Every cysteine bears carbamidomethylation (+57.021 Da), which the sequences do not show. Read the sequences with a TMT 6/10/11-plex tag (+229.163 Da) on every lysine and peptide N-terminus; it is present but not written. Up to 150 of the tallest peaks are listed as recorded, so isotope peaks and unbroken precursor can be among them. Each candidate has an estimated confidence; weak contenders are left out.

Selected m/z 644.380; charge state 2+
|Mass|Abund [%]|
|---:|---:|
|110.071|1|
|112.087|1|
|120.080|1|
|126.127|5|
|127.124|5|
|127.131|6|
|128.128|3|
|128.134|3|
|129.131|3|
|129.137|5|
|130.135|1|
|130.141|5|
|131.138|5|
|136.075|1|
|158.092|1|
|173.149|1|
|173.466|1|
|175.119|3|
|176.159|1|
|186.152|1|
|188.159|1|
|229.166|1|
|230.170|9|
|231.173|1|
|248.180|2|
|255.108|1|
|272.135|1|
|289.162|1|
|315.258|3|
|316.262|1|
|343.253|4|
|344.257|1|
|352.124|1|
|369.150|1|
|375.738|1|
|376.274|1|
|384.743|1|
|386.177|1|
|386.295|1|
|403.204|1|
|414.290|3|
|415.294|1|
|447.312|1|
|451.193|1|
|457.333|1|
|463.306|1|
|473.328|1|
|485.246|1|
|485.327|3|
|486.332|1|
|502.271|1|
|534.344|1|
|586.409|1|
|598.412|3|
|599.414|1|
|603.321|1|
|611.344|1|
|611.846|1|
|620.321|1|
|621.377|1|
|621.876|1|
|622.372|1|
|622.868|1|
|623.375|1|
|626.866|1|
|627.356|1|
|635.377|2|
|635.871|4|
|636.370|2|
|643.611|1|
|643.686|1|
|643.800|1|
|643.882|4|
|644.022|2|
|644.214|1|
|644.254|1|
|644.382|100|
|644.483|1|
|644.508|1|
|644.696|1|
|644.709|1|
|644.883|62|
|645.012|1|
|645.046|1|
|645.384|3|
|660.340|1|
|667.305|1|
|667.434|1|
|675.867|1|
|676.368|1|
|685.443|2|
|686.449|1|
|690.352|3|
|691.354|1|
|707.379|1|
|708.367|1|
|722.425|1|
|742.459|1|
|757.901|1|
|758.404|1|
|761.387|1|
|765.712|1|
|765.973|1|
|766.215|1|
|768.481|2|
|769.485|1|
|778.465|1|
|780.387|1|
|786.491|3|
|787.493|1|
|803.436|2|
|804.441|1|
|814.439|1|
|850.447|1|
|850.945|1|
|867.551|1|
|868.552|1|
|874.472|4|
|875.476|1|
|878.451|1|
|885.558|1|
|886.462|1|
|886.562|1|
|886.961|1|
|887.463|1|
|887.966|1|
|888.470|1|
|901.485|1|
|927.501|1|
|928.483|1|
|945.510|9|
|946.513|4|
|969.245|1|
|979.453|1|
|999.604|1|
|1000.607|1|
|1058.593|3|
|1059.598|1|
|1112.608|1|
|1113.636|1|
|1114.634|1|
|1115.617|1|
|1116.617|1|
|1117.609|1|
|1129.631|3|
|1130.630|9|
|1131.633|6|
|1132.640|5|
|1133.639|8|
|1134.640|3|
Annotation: 644.382 p(2+), 945.510 y9, 230.170 cleaved tag, 127.131 reporter ion, 130.141 reporter ion, 129.137 reporter ion, 131.138 reporter ion, 127.124 reporter ion, 126.127 reporter ion, 343.253 b1, 874.472 y8, 635.871 p-17(2+), 946.513 y9 M+1, 485.327 b3, 414.290 b2, 786.491 b6, 129.131 reporter ion, 128.128 reporter ion, 128.134 reporter ion, 175.119 y1, 315.258 a1, 598.412 b4, 690.352 y6, 768.481 b6-18, 803.436 y7, 635.377 p-18(2+), 685.443 b5, 636.370 p-17(2+) M+1, 386.177 y3-17, 875.476 y8 M+1, 885.558 b7, 999.604 b8, 272.135 y2-17, 1113.636 b9, 867.551 b7-18, 787.493 b6 M+1, 804.441 y7 M+1, 603.321 y5, 667.434 b5-18, 599.414 b4 M+1, 1114.634 b9 M+1, 112.087 immonium R-17, 691.354 y6 M+1, 289.162 y2, 769.485 b6-18 M+1, 386.295 a2, 486.332 b3 M+1, 344.257 b1 M+1, 502.271 y4, 1000.607 b8 M+1, 158.092 y1-17, 686.449 b5 M+1, 886.562 b7 M+1, 130.135 reporter ion, 928.483 y9-17, 231.173 cleaved tag M+1, 457.333 a3, 403.204 y3, 868.552 b7-18 M+1, 485.246 y4-17, 415.294 b2 M+1, 316.262 a1 M+1, 927.501 y9-18
Match: LAALSTVNNR (confident, 99%)
Elemental formula: C52[13C]4H99N16[15N]O17 | Bonds covered: 9 of 9 | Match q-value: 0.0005 | Protein match: RNA-binding protein VTS1 (CTHT_0027430, G0S749) | Neutral mass: 1286.745 Da | Order not shown by the fragments: none

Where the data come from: The specimen is from Thermochaetoides thermophila. Sample details: strain: CGMCC 3.17990; material: mycelium; medium: CCM medium; time: 3 days growth; temperature: 30, 50 and 55 °C mixed in one TMT set; fraction: 16. The sample was digested using trypsin. For these measurements the instrument was Q Exactive Plus and fragmentation was done by HCD.